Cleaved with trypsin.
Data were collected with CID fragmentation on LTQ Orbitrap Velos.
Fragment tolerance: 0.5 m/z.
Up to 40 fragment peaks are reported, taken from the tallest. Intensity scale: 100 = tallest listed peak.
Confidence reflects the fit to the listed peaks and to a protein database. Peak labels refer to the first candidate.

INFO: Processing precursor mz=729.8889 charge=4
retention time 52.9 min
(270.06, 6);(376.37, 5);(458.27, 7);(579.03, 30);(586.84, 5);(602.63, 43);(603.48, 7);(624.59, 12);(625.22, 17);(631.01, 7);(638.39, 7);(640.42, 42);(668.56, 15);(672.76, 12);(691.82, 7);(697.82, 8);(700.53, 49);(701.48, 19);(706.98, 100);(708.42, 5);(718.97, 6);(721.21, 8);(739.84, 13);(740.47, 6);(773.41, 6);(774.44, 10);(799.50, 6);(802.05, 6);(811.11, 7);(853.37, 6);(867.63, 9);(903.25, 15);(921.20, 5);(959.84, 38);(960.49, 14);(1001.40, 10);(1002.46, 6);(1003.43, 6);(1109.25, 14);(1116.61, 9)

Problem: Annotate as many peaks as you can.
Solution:
376.37,y_1 +K[+229.1629]
700.53,y_4 +PNI
799.50,y_5 +V
811.11,b_9^2+
706.98,b_13^3+
1109.25,b_14^2+ +V
739.84,b_14^3+
802.05,b_9-H2O^2+
668.56,b_6^2+ or b_12^3+
701.48,y_4 isotope

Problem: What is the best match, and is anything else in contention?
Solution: [+229.1629]-K[+229.1629]YEDIC[+125.0477]PSTHNMDVPNIK[+229.1629]
Conf.: 99%
Lower-ranked matches: nothing close

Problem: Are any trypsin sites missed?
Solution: missed=1; after K1.

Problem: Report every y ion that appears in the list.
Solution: y1, y4 and y5.

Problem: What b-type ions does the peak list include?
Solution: b9, b13 and b14.

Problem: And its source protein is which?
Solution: Eukaryotic translation initiation factor 5A-1 (Eif5a, P63242), residues 68 to 85 (shared; other genes: 1).